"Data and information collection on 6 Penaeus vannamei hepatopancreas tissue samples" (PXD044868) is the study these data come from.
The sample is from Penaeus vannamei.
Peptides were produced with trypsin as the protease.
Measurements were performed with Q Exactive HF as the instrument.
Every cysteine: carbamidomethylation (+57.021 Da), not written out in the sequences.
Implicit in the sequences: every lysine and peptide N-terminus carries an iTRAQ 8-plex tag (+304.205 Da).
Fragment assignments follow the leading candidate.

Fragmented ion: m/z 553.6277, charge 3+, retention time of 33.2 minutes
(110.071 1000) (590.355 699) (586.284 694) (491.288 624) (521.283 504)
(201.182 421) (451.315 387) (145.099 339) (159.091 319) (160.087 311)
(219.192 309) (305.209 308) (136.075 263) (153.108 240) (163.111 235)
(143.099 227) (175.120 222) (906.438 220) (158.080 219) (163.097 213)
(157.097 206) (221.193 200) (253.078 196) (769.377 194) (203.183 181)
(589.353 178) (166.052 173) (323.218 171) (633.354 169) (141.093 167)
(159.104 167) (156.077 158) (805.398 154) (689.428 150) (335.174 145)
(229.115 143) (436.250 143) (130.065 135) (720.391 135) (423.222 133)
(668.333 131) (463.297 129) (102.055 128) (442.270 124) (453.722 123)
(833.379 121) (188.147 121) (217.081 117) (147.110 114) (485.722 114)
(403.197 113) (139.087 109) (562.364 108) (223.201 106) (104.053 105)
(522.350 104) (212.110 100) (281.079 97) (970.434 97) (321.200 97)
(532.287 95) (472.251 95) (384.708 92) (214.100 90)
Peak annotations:
| m/z | ion |
|---|---|
| 166.052 | y1 +M(ox) |
| 281.079 | y2 +D |
| 833.379 | y7 |
| 970.434 | y8 +H |
| 485.722 | y8 2+ |
| 491.288 | b1 +W |
| 590.355 | b2 +V |
| 689.428 | b3 +V |
| 633.354 | b8 2+ |
| 217.081 | y2-CH4SO |
| 769.377 | y7-CH4SO |
| 906.438 | y8-CH4SO |
| 453.722 | y8-CH4SO 2+ |
| 463.297 | a1 |
| 562.364 | a2 |
| 532.287 | precursor-CH4SO 3+ |
| 102.055 | imm E |
| 104.053 | imm M |
| 110.071 | imm H |
| 159.091 | imm W |
| 305.209 | whole tag |
Peptide: WVVHGRPEIDM(ox)
Confidence: confident, 99%
Formula: C67[13C]7H115N20[15N]O20S; Calculated mass: 1657.8553 Da; Mass error: +3.6 ppm; Backbone bonds with an ion: 7 of 10; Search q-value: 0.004; Observed mass: 1657.861 Da; Peptide ends: one end was not made by the enzyme; Stretches of unproven order: G5-E8